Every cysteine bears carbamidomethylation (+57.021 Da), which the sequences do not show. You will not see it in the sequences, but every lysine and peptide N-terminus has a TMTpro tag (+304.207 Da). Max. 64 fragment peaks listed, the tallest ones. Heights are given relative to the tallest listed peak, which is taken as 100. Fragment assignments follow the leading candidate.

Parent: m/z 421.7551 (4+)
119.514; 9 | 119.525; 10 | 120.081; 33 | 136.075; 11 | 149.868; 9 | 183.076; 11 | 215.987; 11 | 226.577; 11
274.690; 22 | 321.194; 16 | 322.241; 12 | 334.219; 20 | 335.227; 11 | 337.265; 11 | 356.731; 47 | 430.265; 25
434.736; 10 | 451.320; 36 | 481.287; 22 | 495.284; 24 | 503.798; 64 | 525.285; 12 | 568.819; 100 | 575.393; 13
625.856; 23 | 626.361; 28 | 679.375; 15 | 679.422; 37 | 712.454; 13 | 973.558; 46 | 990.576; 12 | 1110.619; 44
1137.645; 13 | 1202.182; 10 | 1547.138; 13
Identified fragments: 120.081: imm F; 274.690: y2²⁺; 356.731: c3²⁺; 430.265: c4²⁺; 451.320: y1; 495.284: b5²⁺; 503.798: c5²⁺; 568.819: b6²⁺; 575.393: c2; 625.856: c7²⁺; 626.361: c7²⁺ 13C; 679.422: z3; 712.454: c3; 973.558: z5; 1110.619: z6
Best hit: RPHFFFPK
Chance of being right: 99%
Elemental formula: C71[13C]14H124N16[15N]4O15; Precursor error: +0.4 ppm; Explained intensity: 69%; Organism: Homo sapiens; Order taken from the database: R1-P2

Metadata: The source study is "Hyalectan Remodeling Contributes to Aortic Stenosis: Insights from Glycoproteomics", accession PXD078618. The sample analysed here came from Homo sapiens. The sample: material: aortic valve leaflet; extract: guanidine HCl extract, glycopeptide enriched (HILIC-Z); multiplexed groups: control valve, noncalcified and calcified regions of diseased valve, pooled reference. enzyme=trypsin. Precursors were fragmented using EThcD; instrument: Orbitrap Ascend.